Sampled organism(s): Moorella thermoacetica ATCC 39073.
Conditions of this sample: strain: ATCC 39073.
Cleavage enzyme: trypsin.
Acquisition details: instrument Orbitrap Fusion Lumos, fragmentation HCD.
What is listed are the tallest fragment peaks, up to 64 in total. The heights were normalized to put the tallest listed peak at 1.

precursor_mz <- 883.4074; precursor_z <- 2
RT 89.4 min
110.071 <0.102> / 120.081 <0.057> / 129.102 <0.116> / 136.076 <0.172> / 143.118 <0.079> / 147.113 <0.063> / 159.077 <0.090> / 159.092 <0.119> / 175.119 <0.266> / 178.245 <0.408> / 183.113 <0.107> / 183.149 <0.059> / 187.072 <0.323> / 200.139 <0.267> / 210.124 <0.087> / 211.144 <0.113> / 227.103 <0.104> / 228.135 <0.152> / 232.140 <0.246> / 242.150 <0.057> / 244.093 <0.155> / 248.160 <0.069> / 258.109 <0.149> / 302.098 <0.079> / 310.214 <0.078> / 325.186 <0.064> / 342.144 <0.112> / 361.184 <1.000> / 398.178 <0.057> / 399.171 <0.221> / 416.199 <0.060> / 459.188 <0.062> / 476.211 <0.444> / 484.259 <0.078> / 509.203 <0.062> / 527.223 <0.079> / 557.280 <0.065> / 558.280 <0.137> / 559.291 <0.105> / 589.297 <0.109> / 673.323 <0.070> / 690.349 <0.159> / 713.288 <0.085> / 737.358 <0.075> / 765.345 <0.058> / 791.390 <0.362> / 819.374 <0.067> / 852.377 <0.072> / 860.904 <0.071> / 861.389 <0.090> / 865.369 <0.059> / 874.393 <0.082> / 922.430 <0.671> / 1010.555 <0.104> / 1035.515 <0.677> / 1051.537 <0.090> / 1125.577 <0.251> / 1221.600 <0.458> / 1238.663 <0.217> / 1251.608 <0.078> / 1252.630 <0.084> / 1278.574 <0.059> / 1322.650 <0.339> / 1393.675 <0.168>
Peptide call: GEGEATWLMTTIN[+0.9840]EGR (99%)
PTMs: deamidation on N13
Molecular formula: C74H116N20O28S
Mass error: +0.8 ppm
Share of listed intensity explained: 56%
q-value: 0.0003
Organism: Moorella thermoacetica
Measured neutral mass: 1764.800 Da
Stretches of unproven order: G1-E2
Labelled peaks: 159.077 is a2, 159.092 is imm W, 175.119 is y1, 187.072 is b2, 232.140 is y2, 244.093 is b3, 258.109 is internal-GEA, 302.098 is internal-N[+0.9840]EG, 361.184 is y3, 459.188 is y4-NH3, 476.211 is y4, 589.297 is y5, 690.349 is y6, 713.288 is b7-H2O, 791.390 is y7, 922.430 is y8, 1035.515 is y9, 1221.600 is y10, 1322.650 is y11, 1393.675 is y12